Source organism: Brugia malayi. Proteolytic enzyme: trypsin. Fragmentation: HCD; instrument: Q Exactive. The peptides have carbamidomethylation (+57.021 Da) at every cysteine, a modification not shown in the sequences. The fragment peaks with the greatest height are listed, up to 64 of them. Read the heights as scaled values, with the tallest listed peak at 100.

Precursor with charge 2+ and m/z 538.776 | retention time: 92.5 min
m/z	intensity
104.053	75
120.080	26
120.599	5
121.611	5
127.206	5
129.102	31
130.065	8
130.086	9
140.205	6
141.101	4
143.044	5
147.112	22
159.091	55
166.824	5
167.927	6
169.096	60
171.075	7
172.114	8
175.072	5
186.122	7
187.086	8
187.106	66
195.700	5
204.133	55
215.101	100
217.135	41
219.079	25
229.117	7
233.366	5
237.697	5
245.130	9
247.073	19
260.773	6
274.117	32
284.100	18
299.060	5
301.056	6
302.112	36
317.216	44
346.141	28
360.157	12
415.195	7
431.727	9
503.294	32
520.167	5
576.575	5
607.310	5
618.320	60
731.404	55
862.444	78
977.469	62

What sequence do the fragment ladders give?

A precursor at m/z 538.776 with charge 2+ means a neutral mass of 1075.537 Da.

y series read C-terminus first; origin at water plus a proton (19.018):
y1 147.112: +128.094 = K
y2 204.133: +57.021 = G
y3 317.216: +113.083 = L/I
y4 503.294: +186.078 = W
y5 618.320: +115.026 = D
y6 731.404: +113.084 = L/I
y7 862.444: +131.040 = M
y8 977.469: +115.025 = D
Subtract the last y ion from the whole peptide (MH+): 99.08 = V

b series (read from the N-terminus; start 1.007, a proton):
b2 215.101: +214.094 = a gap (could be D + V, in either order)
b3 346.141: +131.040 = M

For the matched peptide, VDMIDWLGK, the calculated mass is 1075.537 Da. Telling L from I takes more than these masses.

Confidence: 99%
Peak identities:
* 104.053 = Imm-M
* 129.102 = y1-H2O
* 130.086 = y1-NH3
* 147.112 = y1
* 159.091 = Imm-W
* 186.122 = y2-H2O
* 187.106 = a2
* 204.133 = y2
* 215.101 = b2
* 217.135 = MI-CO internal
* 219.079 = DM-CO internal
* 229.117 = ID internal
* 245.130 = MI internal
* 247.073 = DM internal
* 274.117 = DW-CO internal
* 302.112 = DW internal
* 317.216 = y3
* 346.141 = b3
* 360.157 = DMI internal
* 415.195 = IDW internal
* 431.727 = y7^2+
* 503.294 = y4
* 618.320 = y5
* 731.404 = y6
* 862.444 = y7
* 977.469 = y8